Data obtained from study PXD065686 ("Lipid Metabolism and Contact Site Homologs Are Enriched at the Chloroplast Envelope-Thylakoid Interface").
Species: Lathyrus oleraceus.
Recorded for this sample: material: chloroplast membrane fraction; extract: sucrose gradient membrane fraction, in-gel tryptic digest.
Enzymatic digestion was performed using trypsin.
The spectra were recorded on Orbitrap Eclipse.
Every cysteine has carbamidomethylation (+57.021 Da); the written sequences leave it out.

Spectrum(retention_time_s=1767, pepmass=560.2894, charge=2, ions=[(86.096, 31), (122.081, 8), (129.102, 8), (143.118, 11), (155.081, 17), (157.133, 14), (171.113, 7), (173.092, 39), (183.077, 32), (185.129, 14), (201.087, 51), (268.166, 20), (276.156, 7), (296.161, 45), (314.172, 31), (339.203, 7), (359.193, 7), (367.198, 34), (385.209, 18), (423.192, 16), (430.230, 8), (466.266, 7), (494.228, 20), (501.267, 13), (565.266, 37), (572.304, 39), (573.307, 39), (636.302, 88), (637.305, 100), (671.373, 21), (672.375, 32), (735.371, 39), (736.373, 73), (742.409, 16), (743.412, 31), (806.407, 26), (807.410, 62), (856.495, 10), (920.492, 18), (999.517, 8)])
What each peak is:
mz,ion
636.302,y6
201.087,b2
296.161,b3-H2O
173.092,a2
735.371,y7
572.304,y6-CH4SO
565.266,y5
367.198,b4-H2O
183.077,b2-H2O
314.172,b3
86.096,Imm-L/I
806.407,y8
671.373,y7-CH4SO
494.228,y4
385.209,b4
742.409,y8-CH4SO
423.192,y3
157.133,internal AL-CO
185.129,internal AL
501.267,y5-CH4SO
143.118,internal AV-CO
430.230,y4-CH4SO
129.102,y1-H2O
359.193,y3-CH4SO
276.156,y2
171.113,internal AV
466.266,b5-H2O
Peptide: EALAVAAAM(ox)EK
Posterior probability: 0.99
Mods: oxidation on M9
Elemental formula: C47H82N12O17S
Matched intensity: 61%
Bond coverage: 8 of 10
Species: Pisum sativum
Measured neutral mass: 1118.564 Da